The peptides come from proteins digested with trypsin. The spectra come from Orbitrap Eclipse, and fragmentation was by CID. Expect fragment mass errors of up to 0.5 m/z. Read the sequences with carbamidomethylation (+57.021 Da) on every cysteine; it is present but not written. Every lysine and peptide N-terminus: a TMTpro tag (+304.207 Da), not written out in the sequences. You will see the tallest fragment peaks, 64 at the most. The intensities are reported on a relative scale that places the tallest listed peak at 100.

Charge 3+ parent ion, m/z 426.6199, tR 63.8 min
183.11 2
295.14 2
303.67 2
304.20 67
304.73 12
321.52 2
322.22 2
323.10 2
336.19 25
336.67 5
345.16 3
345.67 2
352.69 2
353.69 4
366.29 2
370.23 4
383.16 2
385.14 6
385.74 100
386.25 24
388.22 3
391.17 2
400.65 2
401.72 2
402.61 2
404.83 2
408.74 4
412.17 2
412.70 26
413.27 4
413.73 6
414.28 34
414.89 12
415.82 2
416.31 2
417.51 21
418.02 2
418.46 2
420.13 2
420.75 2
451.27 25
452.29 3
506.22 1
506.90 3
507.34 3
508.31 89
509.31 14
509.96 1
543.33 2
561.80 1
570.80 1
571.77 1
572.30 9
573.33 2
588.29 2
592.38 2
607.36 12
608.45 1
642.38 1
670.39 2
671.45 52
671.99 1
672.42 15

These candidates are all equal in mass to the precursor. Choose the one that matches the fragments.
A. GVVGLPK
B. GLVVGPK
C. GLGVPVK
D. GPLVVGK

Choice D (GPLVVGK).

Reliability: 0.99
Fragment assignments: [(304.20, "y(3)^2+"), (336.19, "b(4)^2+"), (353.69, "y(4)^2+"), (385.74, "b(5)^2+"), (414.28, "b(6)^2+"), (451.27, "y(1)"), (452.29, "y(1) 13C"), (508.31, "y(2)"), (509.31, "y(2) 13C"), (572.30, "b(3)"), (573.33, "b(3) 13C"), (607.36, "y(3)"), (608.45, "y(3) 13C"), (671.45, "b(4)")]